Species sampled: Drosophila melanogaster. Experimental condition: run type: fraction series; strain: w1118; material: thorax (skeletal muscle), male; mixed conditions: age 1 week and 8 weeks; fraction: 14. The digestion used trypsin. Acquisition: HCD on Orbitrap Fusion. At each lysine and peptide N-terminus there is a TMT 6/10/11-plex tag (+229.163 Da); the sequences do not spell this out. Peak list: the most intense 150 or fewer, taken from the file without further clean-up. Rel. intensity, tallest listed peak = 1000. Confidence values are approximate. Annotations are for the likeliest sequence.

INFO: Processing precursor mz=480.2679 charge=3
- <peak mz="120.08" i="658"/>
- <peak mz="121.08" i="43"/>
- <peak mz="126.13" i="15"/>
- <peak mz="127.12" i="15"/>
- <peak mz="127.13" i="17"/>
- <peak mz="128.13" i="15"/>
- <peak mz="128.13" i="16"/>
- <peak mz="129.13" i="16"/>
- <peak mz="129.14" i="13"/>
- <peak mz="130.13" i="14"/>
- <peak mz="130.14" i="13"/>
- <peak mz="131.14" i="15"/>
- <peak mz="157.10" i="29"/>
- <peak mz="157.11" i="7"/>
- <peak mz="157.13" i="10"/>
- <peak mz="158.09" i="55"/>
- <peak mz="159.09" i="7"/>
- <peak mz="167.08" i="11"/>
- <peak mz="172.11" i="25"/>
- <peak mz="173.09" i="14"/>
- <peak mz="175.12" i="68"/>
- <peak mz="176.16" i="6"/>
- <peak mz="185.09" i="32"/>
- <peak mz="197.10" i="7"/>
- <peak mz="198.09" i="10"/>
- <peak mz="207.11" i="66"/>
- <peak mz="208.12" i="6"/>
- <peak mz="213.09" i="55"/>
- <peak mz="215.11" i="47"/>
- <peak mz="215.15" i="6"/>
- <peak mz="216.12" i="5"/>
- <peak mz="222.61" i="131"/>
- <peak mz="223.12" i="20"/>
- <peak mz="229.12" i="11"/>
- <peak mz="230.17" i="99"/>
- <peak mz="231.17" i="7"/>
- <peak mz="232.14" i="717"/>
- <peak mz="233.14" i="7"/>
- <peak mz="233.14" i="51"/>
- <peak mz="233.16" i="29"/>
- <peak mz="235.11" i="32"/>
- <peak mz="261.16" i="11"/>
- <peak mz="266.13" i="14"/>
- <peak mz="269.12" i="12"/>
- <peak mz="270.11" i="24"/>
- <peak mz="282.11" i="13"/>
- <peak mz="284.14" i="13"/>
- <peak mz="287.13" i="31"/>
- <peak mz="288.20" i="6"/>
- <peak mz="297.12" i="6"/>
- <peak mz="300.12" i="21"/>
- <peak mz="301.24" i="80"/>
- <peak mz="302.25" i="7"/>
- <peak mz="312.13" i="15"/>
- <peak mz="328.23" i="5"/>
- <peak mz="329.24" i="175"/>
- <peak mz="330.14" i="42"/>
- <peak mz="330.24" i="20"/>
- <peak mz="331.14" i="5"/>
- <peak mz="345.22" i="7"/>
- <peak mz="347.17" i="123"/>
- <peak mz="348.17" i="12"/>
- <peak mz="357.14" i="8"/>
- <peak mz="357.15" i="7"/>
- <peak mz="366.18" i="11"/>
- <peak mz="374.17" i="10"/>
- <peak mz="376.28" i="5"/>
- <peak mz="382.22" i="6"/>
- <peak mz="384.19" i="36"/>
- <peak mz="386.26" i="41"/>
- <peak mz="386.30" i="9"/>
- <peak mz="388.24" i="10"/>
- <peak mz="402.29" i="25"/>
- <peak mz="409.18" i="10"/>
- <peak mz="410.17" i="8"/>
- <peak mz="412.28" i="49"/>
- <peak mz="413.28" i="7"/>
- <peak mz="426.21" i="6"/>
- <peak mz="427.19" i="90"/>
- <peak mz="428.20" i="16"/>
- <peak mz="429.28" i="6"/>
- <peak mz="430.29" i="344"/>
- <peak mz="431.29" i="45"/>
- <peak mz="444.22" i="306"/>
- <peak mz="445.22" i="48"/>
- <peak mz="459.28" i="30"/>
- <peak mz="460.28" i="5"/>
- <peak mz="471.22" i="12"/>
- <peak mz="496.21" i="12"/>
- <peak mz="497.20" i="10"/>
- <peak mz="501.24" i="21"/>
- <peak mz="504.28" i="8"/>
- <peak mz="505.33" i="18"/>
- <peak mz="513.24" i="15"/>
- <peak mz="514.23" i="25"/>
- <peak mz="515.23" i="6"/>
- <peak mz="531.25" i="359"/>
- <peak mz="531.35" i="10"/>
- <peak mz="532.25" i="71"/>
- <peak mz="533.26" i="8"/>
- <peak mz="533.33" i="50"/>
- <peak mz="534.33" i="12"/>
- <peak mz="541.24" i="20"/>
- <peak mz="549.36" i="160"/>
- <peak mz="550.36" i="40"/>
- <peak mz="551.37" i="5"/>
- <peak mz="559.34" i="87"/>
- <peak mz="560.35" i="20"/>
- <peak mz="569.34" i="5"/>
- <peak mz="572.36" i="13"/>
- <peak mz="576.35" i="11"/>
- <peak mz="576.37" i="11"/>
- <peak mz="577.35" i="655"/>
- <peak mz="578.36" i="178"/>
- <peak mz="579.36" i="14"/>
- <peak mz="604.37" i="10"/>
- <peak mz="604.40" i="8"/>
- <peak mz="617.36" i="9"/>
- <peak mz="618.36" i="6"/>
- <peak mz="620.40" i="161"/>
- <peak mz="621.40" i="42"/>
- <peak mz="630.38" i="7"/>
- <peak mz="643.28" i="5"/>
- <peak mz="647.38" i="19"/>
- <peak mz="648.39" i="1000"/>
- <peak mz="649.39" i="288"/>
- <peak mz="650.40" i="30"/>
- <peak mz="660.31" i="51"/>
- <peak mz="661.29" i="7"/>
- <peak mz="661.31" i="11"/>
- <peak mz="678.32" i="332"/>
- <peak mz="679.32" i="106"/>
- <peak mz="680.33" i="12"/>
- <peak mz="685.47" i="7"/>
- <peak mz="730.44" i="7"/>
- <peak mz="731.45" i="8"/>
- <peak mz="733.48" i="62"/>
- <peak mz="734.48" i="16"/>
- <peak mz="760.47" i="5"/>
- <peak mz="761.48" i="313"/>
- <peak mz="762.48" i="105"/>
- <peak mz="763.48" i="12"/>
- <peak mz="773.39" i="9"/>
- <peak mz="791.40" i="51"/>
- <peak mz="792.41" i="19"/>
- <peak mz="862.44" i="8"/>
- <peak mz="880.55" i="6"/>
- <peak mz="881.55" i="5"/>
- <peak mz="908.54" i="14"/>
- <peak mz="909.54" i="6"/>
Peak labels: y1 (175.12) | y2 (232.14) | y3 (347.17) | y4 (444.22) | y4^2 (222.61) | y5 (531.25) | y5^2 (266.13) | y6 (678.32) | y7 (791.40) | y8 (862.44) | b1 (329.24) | b2 (430.29) | b3 (577.35) | b4 (648.39) | b5 (761.48) | b6 (908.54) | y1-H2O (157.11) | y1-NH3 (158.09) | y2-NH3 (215.11) | y3-NH3 (330.14) | y4-H2O (426.21) | y4-NH3 (427.19) | y5-H2O (513.24) | y5-NH3 (514.23) | y6-H2O (660.31) | y6-NH3 (661.29) | y7-H2O (773.39) | b2-H2O (412.28) | b3-H2O (559.34) | b4-H2O (630.38) | a1 (301.24) | a2 (402.29) | a3 (549.36) | a4 (620.40) | a5 (733.48) | a6 (880.55) | int SP-CO (157.10) | int SP-H2O (167.08) | int SP (185.09) | int FS-CO (207.11) | int PD (213.09) | int LF-CO (233.16) | int FS (235.11) | int LF (261.16) | int PDG (270.11) | int SPD-H2O (282.11) | int SPD (300.12) | int SPDG (357.14) | imm(F) (120.08) | whole tag (230.17) | reporter ion (126.13) | reporter ion (127.12) | reporter ion (127.13) | reporter ion (128.13) | reporter ion (128.13) | reporter ion (129.13) | reporter ion (129.14) | reporter ion (130.13) | reporter ion (130.14) | reporter ion (131.14) | imm(F) isotope (121.08) | int FS-CO isotope (208.12) | y2-NH3 isotope (216.12) | y4^2 isotope (223.12) | whole tag isotope (231.17) | y2 isotope (233.14) | a1 isotope (302.25) | b1 isotope (330.24) | y3-NH3 isotope (331.14) | y3 isotope (348.17) | b2-H2O isotope (413.28) | y4-NH3 isotope (428.20) | b2 isotope (431.29) | y4 isotope (445.22) | y5-NH3 isotope (515.23) | y5 isotope (532.25) | y5 2nd isotope (533.26) | a3 isotope (550.36) | a3 2nd isotope (551.37) | b3-H2O isotope (560.35) | b3 isotope (578.36) | b3 2nd isotope (579.36) | a4 isotope (621.40) | b4 isotope (649.39) | b4 2nd isotope (650.40) | y6-H2O isotope (661.31) | y6 isotope (679.32) | y6 2nd isotope (680.33) | a5 isotope (734.48) | b5 isotope (762.48) | b5 2nd isotope (763.48) | y7 isotope (792.41) | a6 isotope (881.55) | b6 isotope (909.54)
Suggested sequence: VTFALFSPDGR (99%)
Mods: only the fixed ones | Elemental formula: C64[13C]4H104N15[15N]O18 | Monoisotopic mass: 1437.7819 Da | Mass error: -0.0 ppm | Cleavages seen: 10 of 10 | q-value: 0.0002 | Observed mass: 1437.782 Da | Stretches of unproven order: none